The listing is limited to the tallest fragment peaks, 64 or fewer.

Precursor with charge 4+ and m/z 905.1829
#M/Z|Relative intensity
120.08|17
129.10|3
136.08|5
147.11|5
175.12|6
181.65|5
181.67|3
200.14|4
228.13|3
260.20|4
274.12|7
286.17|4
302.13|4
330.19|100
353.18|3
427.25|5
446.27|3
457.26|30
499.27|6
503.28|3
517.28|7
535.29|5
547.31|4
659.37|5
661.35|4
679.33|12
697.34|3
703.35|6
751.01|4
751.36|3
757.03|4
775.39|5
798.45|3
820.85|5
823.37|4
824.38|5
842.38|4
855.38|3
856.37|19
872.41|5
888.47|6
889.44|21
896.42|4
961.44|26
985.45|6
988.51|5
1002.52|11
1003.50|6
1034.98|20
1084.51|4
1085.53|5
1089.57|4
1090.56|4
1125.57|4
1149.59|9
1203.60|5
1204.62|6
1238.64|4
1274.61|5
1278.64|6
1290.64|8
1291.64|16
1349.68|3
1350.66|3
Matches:
1. APVDEC[Carbamidomethyl]KDKDM[Oxidation]TYAAPLFVTAEFINNNTGEIK: secure
PTMs: carbamidomethylation on C6 and oxidation on M11
Molecular formula: C158H245N39O54S2
Calculated mass: 3616.7066 Da
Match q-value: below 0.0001
Taxon: Mycobacterium tuberculosis
Residues whose order the peaks leave open: A1-A14, P16-L17, G29-E30
Ion assignments:
120.08  imm F
129.10  y1-H2O
136.08  imm Y
147.11  y1
260.20  y2
302.13  internal TAE
446.27  y4
547.31  y5
661.35  y6
757.03  b20 3+
775.39  y7
820.85  b14 2+
856.37  b15 2+
872.41  y8-NH3
889.44  y8
961.44  b17 2+
1002.52  y9
1034.98  b18 2+
1084.51  b19 2+
1149.59  y10
1278.64  y11
1349.68  y12

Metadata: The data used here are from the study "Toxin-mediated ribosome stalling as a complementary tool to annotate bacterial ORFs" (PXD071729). Origin (species): Mycobacterium tuberculosis H37Rv. Digestion: trypsin. MS instrument: Orbitrap Eclipse.